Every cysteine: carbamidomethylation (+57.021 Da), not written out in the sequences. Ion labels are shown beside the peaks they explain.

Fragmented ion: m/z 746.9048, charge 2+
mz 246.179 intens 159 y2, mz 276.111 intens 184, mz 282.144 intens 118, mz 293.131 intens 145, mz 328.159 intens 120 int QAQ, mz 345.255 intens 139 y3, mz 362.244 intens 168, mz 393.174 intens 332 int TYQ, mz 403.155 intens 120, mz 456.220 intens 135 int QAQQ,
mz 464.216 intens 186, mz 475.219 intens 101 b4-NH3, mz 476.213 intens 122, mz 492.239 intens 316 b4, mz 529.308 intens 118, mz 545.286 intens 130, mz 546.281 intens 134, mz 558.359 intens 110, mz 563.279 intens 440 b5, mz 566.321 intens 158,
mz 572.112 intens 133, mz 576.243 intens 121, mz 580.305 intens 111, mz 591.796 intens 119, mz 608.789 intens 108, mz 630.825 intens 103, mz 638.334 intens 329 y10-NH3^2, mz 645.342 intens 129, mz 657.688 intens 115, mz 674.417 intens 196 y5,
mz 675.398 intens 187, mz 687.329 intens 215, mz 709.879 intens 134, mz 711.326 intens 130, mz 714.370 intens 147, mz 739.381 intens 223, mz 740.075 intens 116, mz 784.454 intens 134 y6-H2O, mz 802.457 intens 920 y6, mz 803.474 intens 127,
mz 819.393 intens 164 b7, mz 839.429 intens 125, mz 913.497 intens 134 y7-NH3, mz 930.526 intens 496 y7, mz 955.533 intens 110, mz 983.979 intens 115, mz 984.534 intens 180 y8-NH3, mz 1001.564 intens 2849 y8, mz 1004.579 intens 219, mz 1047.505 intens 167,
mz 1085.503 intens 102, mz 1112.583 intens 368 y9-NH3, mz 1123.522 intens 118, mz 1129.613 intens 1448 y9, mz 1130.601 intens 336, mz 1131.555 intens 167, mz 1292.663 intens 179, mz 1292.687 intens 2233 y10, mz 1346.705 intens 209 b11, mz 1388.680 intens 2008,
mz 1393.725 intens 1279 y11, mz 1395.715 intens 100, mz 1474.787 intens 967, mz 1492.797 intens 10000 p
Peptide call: VTYQAQQDK(+86.04)VVK
Confidence: strong, 90%
PTMs: hydroxyisobutyrylation on K9; Molecular formula: C66H109N17O22; Calculated mass: 1491.7933 Da; Precursor mass error: +1.2 ppm; Intensity explained: 72%; Bonds covered: 10 of 11; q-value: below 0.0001; From protein: Microsomal triglyceride transfer protein large subunit (Mttp, O08601); Protein positions: 176-187; Taxon: Mus musculus; Precursor neutral mass: 1491.795 Da; Stretches of unproven order: D8-K9

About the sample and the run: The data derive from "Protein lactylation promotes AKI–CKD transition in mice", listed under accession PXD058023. The sample was prepared from Mus musculus. enzyme=trypsin. These spectra were measured on timsTOF Pro. Peaks come from MaxQuant's processed lists, in which most multiply charged fragments are given as 1+.